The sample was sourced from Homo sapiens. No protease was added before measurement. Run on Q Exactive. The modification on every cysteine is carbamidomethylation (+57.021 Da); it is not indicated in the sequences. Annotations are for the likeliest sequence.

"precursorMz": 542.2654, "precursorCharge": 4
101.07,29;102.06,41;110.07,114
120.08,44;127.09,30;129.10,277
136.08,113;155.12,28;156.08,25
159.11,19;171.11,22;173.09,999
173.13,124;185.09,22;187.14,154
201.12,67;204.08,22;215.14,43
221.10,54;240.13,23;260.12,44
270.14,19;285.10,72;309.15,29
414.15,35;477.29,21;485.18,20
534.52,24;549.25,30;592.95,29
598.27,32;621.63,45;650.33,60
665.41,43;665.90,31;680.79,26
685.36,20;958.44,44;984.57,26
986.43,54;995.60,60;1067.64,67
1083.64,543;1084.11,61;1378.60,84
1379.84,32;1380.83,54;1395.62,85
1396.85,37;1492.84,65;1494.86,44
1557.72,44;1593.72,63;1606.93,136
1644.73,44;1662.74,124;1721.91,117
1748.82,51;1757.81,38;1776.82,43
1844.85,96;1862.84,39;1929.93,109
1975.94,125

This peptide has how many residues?
Its length is 19 residues.

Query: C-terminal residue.
That is glycine (G).

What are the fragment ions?
y2 +PG = 173.09, y3 +S = 260.12, b2 +M[+15.9949]H = 285.10, b3 +E = 414.15, b4 +A = 485.18, b5 +L = 598.27, b8 +HNH = 986.43, b11 +YTQ = 1378.60, b13 +KS = 1593.72, b2-CH4SO = 221.10, b11-H2O^2 = 680.79, b15-NH3 = 1776.82, b17-H2O = 1975.94, Imm-Q = 101.07, Imm-E = 102.06, Imm-H = 110.07, Imm-Y = 136.08

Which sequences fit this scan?
M[+15.9949]HEALHNHYTQKSLSLSPG (0.95)

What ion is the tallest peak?
You are looking at y2 at m/z 173.09, which corresponds to the last 2 residues (PG), charge 1+.

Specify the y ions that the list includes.
y2 and y3.

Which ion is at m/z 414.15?
m/z 414.15 represents b3, namely the first 3 residues (MHE), charge 1+.

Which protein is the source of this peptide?
Immunoglobulin gamma-1 heavy chain (P0DOX5), residues 430 to 448.